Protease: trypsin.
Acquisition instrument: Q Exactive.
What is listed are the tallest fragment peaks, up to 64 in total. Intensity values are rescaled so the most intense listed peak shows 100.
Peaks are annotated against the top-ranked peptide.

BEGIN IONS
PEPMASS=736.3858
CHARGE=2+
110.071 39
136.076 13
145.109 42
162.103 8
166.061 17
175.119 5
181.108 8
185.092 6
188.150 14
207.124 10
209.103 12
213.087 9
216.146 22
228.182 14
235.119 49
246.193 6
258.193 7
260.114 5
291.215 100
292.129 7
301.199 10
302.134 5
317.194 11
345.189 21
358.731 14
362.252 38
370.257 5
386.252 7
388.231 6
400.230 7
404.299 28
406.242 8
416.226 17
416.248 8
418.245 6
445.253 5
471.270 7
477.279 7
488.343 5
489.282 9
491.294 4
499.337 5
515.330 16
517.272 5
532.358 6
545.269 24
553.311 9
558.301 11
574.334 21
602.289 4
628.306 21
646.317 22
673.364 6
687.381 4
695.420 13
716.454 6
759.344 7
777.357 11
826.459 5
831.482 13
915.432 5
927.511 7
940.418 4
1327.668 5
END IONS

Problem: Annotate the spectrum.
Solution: y1 at 291.22; y2 at 404.30; y3 at 532.36; y4 at 695.42; y5 at 826.46; y6 at 927.51; b1 at 216.15; b2 at 345.19; b3 at 416.23; b4 at 545.27; b5 at 646.32; b6 at 777.36; b7 at 940.42; y3-NH3 at 515.33; b5-H2O at 628.31; b6-H2O at 759.34; a1 at 188.15; a2 at 317.19; a3 at 388.23; a4 at 517.27; int. YQ at 292.13; int. AET at 302.13; Y immonium at 136.08; cleaved tag at 145.11

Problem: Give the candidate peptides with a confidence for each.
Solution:
#1 [iTRAQ4plex]-AEAETMYQIK[iTRAQ4plex] 99%

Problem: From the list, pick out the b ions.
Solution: b1, b2, b3, b4, b5, b6 and b7.

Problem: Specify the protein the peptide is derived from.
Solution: Keratin, type II cytoskeletal 8 (Krt8, P11679), residues 282 to 291.